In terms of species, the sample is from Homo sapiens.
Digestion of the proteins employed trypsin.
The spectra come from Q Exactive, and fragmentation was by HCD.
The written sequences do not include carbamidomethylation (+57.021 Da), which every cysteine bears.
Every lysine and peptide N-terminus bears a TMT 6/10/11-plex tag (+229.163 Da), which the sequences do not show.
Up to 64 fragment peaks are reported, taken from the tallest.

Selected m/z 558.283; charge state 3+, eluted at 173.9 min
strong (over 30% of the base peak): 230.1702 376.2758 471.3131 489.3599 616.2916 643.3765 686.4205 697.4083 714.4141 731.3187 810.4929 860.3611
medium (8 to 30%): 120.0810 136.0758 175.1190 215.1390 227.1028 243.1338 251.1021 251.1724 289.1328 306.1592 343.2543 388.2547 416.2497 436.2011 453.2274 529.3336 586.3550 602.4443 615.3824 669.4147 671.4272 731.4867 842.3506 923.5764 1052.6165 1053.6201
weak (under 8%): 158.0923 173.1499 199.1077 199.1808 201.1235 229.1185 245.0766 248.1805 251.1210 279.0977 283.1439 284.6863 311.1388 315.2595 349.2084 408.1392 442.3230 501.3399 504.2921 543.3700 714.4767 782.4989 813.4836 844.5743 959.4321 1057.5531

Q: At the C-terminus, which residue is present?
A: R, arginine.

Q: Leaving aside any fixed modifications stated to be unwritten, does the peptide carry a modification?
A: No modification to report.

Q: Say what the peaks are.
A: 120.0810: immonium F, 136.0758: immonium Y, 158.0923: y1-NH3, 175.1190: y1, 201.1235: int(VE-CO), 229.1185: int(VE), 230.1702: whole tag, 245.0766: int(ED), 251.1021: int(DY-CO), 279.0977: int(DY), 283.1439: int(YF-CO), 289.1328: y2-NH3, 306.1592: y2, 311.1388: int(YF), 388.2547: a1, 408.1392: int(EDY), 416.2497: b1, 436.2011: y3-NH3, 453.2274: y3, 501.3399: a2, 529.3336: b2, 586.3550: b3, 615.3824: a4, 616.2916: y4, 643.3765: b4, 686.4205: a5, 714.4141: b5, 731.3187: y5, 813.4836: b6, 842.3506: y6-H2O, 860.3611: y6, 959.4321: y7, 1057.5531: b8

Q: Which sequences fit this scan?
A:
  WLGGAVEDYFMR (prob. 99%)